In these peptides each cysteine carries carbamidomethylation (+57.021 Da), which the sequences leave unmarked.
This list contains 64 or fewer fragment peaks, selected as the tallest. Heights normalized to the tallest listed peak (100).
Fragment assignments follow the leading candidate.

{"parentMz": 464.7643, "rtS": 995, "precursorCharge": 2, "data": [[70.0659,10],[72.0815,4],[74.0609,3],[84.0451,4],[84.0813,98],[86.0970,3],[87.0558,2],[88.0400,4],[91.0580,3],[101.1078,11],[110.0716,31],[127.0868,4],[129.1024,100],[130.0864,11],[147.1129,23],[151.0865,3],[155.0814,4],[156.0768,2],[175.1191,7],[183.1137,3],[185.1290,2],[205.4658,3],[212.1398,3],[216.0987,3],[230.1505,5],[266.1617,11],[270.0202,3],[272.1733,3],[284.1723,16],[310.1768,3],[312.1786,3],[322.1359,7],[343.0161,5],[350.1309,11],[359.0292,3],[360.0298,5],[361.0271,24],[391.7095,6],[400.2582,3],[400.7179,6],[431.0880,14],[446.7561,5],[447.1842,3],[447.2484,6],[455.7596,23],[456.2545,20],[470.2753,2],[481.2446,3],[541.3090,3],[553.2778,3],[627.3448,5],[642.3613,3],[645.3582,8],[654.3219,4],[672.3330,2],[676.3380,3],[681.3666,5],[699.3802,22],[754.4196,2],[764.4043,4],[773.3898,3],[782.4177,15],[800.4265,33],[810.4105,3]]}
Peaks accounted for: 129.1024 = y1-H2O | 84.0813 = immonium K-NH3 | 800.4265 = y8 | 110.0716 = immonium H | 455.7596 = precursor-H2O 2+ | 147.1129 = y1 | 699.3802 = y7 | 456.2545 = precursor-NH3 2+ | 284.1723 = y2 | 782.4177 = b8 | 101.1078 = a1 | 266.1617 = y2-H2O | 130.0864 = y1-NH3 | 645.3582 = b7 | 391.7095 = b8 2+ | 400.7179 = y8 2+ | 230.1505 = b2 | 627.3448 = b7-H2O | 681.3666 = y7-H2O | 764.4043 = b8-H2O | 72.0815 = immonium V | 212.1398 = b2-H2O | 74.0609 = immonium T | 541.3090 = y5 | 642.3613 = y6 | 470.2753 = y4 | 754.4196 = a8
Candidates:
  KTGTASVHK (0.99)
Theoretical neutral mass: 927.5138 Da
Mass error: +0.3 ppm
Explained intensity: 73%
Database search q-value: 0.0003
Taxon: Homo sapiens

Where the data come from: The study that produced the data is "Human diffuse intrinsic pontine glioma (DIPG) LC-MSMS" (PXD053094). Sample source (organism): Homo sapiens. Whole-cell lysates of DIPG cells immunoprecipitated with anti-Flag affinity gel, eluates run on SDS-PAGE, Coomassie-stained bands excised, in-gel digested and analysed by LC-MS/MS on a Q Exactive HF; database search against human UniProt at 1% FDR. Conditions of this sample: material: anti-Flag immunoprecipitate from whole-cell lysate; extract: Flag affinity pull-down, SDS-PAGE gel bands. The proteins underwent trypsin digestion. Instrument: Q Exactive HF (fragmentation by HCD).